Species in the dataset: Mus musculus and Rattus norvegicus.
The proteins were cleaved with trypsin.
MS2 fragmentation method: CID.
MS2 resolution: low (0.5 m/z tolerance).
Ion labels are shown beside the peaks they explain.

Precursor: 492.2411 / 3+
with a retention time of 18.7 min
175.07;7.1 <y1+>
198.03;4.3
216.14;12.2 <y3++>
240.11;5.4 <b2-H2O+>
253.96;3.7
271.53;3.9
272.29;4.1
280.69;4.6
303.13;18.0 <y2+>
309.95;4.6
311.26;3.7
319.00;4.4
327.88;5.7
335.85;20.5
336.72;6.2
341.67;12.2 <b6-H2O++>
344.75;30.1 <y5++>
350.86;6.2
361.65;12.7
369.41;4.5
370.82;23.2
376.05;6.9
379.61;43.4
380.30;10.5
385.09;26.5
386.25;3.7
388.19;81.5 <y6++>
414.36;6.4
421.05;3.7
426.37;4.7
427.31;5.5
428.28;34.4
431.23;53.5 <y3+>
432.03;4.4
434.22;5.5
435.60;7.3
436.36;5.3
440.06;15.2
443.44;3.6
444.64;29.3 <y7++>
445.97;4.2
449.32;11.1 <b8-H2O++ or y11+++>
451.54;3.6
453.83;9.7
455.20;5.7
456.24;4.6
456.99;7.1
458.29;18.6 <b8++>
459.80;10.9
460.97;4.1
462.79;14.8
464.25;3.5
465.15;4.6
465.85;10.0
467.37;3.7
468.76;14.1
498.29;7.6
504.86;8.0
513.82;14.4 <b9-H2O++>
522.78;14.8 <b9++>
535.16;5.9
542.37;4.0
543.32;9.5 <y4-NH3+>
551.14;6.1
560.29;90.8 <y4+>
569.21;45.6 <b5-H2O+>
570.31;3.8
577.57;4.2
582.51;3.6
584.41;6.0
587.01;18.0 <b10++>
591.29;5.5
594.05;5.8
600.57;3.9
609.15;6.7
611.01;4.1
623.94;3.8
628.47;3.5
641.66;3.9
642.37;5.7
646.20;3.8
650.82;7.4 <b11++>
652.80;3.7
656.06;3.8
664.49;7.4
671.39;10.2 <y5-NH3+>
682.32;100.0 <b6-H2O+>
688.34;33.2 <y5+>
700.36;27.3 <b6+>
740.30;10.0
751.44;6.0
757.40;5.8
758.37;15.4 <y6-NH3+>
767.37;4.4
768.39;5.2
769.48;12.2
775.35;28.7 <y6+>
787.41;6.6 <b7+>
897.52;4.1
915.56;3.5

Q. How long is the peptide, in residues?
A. 12 residues.

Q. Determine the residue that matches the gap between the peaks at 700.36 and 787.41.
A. They sit 87.05 apart, and that matches serine (S) (residue mass 87.03).

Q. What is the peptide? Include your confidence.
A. EKEEALSQEQQR 99%